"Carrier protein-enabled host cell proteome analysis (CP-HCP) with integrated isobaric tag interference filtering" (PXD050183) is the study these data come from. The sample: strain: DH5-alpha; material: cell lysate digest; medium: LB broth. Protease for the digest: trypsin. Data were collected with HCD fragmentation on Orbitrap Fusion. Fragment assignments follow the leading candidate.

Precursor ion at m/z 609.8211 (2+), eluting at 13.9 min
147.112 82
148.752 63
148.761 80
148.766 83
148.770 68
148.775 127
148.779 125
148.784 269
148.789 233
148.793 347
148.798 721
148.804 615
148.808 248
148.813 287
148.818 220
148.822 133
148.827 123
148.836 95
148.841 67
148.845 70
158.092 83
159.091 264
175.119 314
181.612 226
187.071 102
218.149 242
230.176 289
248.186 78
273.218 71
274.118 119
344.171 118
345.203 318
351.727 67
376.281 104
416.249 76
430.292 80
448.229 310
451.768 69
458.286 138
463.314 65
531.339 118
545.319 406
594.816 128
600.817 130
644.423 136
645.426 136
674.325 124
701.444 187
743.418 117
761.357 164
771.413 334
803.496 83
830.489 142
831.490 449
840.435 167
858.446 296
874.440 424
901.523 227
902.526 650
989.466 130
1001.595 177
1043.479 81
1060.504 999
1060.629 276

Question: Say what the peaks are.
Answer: y1 +R (175.119), y3 +SW (448.229), y5 +PE (674.325), y6 +S (761.357), y7 +L (874.440), b1 +[+229.1629]-D (345.203), b2 +L (458.286), b3 +S (545.319), b5 +PE (771.413), b6 +S (858.446), y1-NH3 (158.092), y2-NH3 (344.171), b6-H2O (840.435), a2 (430.292), a5 (743.418), p-H2O++ (600.817), immonium W (159.091)

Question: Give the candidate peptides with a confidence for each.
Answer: [+229.1629]-DLSPESWR
How sure: high

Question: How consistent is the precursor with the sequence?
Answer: Taking 609.8194 as the calculated m/z, the error equals +2.7 ppm.

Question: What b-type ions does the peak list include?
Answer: b1, b2, b3, b5 and b6.

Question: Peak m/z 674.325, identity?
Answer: m/z 674.325 is labelled y5, which refers to the last 5 residues (PESWR), charge 1+.